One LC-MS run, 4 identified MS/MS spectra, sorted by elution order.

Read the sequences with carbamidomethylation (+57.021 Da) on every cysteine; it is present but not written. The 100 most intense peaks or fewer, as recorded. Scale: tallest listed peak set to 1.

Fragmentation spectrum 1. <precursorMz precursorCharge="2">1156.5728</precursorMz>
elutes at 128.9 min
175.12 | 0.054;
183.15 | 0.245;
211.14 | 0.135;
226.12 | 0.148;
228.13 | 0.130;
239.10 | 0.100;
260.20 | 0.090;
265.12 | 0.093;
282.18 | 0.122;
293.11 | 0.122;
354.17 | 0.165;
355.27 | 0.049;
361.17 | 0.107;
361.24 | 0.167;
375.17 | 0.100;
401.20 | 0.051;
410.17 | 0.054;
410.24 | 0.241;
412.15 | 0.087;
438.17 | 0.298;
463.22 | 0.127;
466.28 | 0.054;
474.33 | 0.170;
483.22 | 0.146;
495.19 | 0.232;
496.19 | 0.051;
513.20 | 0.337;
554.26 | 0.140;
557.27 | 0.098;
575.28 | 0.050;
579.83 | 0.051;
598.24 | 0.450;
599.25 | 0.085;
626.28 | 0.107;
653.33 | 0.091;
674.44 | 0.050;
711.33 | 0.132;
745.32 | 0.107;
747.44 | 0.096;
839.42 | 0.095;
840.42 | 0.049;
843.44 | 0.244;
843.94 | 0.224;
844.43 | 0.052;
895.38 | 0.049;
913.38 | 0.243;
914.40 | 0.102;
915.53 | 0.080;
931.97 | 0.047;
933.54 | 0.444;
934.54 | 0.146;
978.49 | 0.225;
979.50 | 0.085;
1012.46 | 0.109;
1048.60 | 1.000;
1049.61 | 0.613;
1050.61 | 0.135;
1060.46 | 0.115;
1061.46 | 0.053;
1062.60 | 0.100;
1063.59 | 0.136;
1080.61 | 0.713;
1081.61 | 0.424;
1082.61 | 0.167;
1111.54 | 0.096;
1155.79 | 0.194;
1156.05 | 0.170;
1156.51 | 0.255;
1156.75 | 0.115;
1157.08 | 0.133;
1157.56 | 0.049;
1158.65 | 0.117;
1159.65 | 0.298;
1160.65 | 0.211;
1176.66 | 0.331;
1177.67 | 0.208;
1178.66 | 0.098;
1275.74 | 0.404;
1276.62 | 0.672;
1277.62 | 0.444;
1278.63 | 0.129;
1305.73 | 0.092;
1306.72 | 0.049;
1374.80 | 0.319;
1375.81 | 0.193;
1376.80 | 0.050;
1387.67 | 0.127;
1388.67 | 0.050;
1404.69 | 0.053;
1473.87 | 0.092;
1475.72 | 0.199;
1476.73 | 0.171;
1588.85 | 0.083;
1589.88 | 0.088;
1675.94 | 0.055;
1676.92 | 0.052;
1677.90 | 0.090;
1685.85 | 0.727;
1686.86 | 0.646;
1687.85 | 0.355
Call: EYYGIPIAQPSNPVEVMFEK via the M+1 peak, 0.99
Identified fragments: 554.26 y4, 653.33 y5, 978.49 y8, 1276.62 y11, 1404.69 y12, 1475.72 y13, 1685.85 y15, 843.44 y15++, 293.11 b2, 513.20 b4, 626.28 b5, 1387.67 y12-NH3, 438.17 b3-H2O, 495.19 b4-H2O, 265.12 a2, 282.18 int(PIA), 410.24 int(PIAQ), 496.19 b4-H2O isotope, 843.94 y15++ isotope, 979.50 y8 isotope, 1277.62 y11 isotope, 1278.63 y11 2nd isotope, 1388.67 y12-NH3 isotope, 1476.73 y13 isotope, 1686.86 y15 isotope, 1687.85 y15 2nd isotope

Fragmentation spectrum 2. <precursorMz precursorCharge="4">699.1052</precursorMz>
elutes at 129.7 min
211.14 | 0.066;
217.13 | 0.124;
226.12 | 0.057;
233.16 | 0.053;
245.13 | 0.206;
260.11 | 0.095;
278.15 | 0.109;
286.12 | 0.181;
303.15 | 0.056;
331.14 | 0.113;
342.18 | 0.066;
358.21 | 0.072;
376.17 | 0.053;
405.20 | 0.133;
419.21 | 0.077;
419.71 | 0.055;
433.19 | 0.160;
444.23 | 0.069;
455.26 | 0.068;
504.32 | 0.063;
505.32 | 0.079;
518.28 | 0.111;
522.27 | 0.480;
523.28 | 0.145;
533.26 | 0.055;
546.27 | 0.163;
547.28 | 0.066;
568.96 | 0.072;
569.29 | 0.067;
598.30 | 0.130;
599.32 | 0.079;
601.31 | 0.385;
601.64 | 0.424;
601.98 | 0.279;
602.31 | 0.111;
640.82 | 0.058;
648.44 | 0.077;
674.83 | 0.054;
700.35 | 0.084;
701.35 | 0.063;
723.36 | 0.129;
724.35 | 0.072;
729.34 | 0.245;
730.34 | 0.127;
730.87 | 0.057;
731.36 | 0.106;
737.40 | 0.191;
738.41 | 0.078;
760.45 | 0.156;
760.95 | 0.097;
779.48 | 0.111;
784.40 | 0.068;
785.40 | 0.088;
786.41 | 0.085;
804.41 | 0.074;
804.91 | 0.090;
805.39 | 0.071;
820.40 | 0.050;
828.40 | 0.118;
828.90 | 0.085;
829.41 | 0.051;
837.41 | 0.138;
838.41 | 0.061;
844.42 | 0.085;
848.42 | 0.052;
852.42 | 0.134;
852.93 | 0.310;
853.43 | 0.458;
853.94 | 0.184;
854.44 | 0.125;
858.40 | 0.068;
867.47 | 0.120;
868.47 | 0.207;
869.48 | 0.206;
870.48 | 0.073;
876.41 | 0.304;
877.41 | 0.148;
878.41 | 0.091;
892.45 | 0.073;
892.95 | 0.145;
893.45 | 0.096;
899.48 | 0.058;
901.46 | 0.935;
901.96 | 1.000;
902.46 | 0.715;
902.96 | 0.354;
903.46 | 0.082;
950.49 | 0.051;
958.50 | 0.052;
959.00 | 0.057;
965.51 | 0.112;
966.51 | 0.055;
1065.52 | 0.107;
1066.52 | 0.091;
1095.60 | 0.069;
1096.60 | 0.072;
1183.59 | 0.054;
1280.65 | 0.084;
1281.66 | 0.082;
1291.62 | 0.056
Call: IGMAAPGMFLPPFIMNHLDSKPFMK via the M+3 peak, 0.99
Identified fragments: 278.15 y2, 522.27 y4, 737.40 y6, 852.42 y7, 965.51 y8, 730.87 y12++, 804.41 y13++, 852.93 y14++, 568.96 y14+++, 901.46 y15++, 601.31 y15+++, 444.23 b5, 598.30 b7, 729.34 b8, 876.41 b9, 1183.59 b12, 844.42 y14-NH3++, 892.45 y15-H2O++, 892.95 y15-NH3++, 858.40 b9-H2O, 701.35 a8, 848.42 a9, 211.14 int(LP), 217.13 int(PF-CO), 226.12 int(APG), 245.13 int(PF), 260.11 int(GMA), 286.12 int(PGM), 331.14 int(GMAA), 342.18 int(PPF), 358.21 int(FLP), 376.17 int(PFM), 433.19 int(PGMF), 455.26 int(FLPP), 546.27 int(PGMFL), 700.35 int(PPFIMN), 523.28 y4 isotope, 547.28 int(PGMFL) isotope, 569.29 y14+++ isotope, 601.64 y15+++ isotope, 601.98 y15+++ 2nd isotope, 602.31 y15+++ 3rd isotope, 730.34 b8 isotope, 804.91 y13++ isotope, 853.43 y14++ isotope, 853.94 y14++ 2nd isotope, 854.44 y14++ 3rd isotope, 877.41 b9 isotope, 878.41 b9 2nd isotope, 893.45 y15-NH3++ isotope, 901.96 y15++ isotope, 902.46 y15++ 2nd isotope, 902.96 y15++ 3rd isotope, 966.51 y8 isotope

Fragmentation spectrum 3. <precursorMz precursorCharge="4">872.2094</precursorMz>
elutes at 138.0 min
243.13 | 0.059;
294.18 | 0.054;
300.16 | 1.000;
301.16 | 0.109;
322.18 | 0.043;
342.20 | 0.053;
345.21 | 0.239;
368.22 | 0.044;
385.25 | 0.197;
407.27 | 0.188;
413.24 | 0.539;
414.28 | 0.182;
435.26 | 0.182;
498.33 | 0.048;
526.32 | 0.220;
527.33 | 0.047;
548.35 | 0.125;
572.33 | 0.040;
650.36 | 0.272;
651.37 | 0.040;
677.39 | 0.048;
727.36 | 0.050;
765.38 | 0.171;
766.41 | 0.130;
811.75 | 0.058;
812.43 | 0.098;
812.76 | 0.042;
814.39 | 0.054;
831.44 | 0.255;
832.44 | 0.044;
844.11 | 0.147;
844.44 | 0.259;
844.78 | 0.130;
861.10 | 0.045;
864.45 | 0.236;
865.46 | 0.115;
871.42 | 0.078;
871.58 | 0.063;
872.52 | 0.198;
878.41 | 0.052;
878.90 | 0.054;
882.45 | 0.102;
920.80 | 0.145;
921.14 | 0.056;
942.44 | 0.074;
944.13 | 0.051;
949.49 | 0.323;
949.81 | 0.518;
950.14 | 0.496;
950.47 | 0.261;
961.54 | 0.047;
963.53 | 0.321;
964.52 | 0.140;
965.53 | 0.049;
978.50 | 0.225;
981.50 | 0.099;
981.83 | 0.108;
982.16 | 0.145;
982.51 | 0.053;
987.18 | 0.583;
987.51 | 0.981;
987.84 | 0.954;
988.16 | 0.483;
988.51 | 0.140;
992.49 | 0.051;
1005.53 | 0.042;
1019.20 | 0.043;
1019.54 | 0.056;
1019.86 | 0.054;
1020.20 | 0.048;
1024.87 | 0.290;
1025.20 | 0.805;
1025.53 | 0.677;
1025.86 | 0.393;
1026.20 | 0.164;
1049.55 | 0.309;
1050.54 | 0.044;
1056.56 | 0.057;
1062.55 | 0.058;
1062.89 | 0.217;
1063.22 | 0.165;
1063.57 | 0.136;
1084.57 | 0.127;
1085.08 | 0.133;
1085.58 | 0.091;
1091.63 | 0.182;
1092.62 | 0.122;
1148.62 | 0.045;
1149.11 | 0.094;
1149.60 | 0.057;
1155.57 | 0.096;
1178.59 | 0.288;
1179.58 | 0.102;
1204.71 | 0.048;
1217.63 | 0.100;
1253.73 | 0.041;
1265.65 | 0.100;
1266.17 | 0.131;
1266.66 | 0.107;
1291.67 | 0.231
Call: ADLLIISDNPHQMDAFKLEEIKVVDTFLGGR via the M+1 peak, 0.95
Identified fragments: 650.36 y6, 765.38 y7, 864.45 y8, 963.53 y9, 1091.63 y10, 1204.71 y11, 961.54 y17++, 1084.57 y19++, 1148.62 y20++, 811.75 y21+++, 1265.65 y22++, 844.11 y22+++, 949.49 y25+++, 987.18 y26+++, 1024.87 y27+++, 1062.55 y28+++, 300.16 b3, 413.24 b4, 526.32 b5, 385.25 a4, 498.33 a5, 243.13 int(LE), 342.20 int(DLL), 301.16 b3 isotope, 651.37 y6 isotope, 844.44 y22+++ isotope, 844.78 y22+++ 2nd isotope, 865.46 y8 isotope, 964.52 y9 isotope, 965.53 y9 2nd isotope, 987.51 y26+++ isotope, 987.84 y26+++ 2nd isotope, 988.16 y26+++ 3rd isotope, 1025.20 y27+++ isotope, 1025.53 y27+++ 2nd isotope, 1025.86 y27+++ 3rd isotope, 1062.89 y28+++ isotope, 1063.22 y28+++ 2nd isotope, 1063.57 y28+++ 3rd isotope, 1085.08 y19++ isotope, 1085.58 y19++ 2nd isotope, 1149.11 y20++ isotope

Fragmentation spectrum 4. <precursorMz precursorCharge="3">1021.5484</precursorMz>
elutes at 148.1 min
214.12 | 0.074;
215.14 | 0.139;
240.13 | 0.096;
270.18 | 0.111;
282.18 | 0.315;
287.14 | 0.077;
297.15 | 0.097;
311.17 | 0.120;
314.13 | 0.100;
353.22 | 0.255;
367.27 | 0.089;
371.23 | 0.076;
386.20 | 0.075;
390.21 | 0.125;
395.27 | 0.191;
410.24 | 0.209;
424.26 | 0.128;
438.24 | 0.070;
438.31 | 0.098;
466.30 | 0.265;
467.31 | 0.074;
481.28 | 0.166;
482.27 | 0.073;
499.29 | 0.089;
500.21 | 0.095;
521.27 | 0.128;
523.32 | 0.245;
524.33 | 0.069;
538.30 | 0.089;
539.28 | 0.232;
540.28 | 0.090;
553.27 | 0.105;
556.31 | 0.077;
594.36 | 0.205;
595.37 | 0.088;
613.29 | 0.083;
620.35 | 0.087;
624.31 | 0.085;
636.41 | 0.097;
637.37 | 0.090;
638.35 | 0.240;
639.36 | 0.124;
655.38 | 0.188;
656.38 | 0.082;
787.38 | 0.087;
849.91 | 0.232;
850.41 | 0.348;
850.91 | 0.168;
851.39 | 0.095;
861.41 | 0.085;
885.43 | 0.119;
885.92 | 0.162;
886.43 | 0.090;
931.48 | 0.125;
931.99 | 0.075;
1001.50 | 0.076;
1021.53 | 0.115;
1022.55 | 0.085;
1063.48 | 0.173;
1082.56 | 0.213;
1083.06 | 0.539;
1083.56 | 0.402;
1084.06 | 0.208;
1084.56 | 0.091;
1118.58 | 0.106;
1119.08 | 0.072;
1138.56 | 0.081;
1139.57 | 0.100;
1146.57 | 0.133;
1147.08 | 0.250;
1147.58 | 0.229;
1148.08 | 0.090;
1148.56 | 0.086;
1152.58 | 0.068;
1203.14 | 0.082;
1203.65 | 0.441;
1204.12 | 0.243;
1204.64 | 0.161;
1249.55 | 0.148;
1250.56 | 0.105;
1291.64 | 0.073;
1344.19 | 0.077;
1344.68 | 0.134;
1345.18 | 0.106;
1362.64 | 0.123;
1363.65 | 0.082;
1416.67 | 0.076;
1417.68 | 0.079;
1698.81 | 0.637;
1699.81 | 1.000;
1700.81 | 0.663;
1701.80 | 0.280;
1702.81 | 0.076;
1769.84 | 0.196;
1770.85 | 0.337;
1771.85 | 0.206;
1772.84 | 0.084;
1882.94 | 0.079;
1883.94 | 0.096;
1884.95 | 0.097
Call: GVLTANVLGAPALLAPGQFMHTLYAYGWK via the M+3 peak, 0.99
Identified fragments: 390.21 y3, 553.27 y4, 624.31 y5, 787.38 y6, 1001.50 y8, 1138.56 y9, 1416.67 y11, 1698.81 y14, 849.91 y14++, 1769.84 y15, 885.43 y15++, 1882.94 y16, 1082.56 y19++, 1146.57 y21++, 270.18 b3, 371.23 b4, 556.31 b6, 655.38 b7, 353.22 b4-H2O, 424.26 b5-H2O, 538.30 b6-H2O, 539.28 b6-NH3, 637.37 b7-H2O, 638.35 b7-NH3, 240.13 int(APA), 282.18 int(PAL), 287.14 int(TAN), 297.15 int(GAPA), 386.20 int(TANV), 395.27 int(PALL), 466.30 int(PALLA), 467.31 int(PALLA) isotope, 540.28 b6-NH3 isotope, 639.36 b7-NH3 isotope, 656.38 b7 isotope, 850.41 y14++ isotope, 850.91 y14++ 2nd isotope, 885.92 y15++ isotope, 886.43 y15++ 2nd isotope, 1083.06 y19++ isotope, 1083.56 y19++ 2nd isotope, 1084.06 y19++ 3rd isotope, 1139.57 y9 isotope, 1417.68 y11 isotope, 1699.81 y14 isotope, 1700.81 y14 2nd isotope, 1701.80 y14 3rd isotope, 1770.85 y15 isotope, 1771.85 y15 2nd isotope, 1772.84 y15 3rd isotope, 1883.94 y16 isotope, 1884.95 y16 2nd isotope

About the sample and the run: The origin of the sample is Nematostella vectensis. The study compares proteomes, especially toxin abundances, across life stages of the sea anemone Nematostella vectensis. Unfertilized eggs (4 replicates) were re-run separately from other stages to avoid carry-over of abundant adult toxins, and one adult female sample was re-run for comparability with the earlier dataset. The digest was prepared with trypsin. Fragmentation was carried out by HCD, with Q Exactive as the instrument.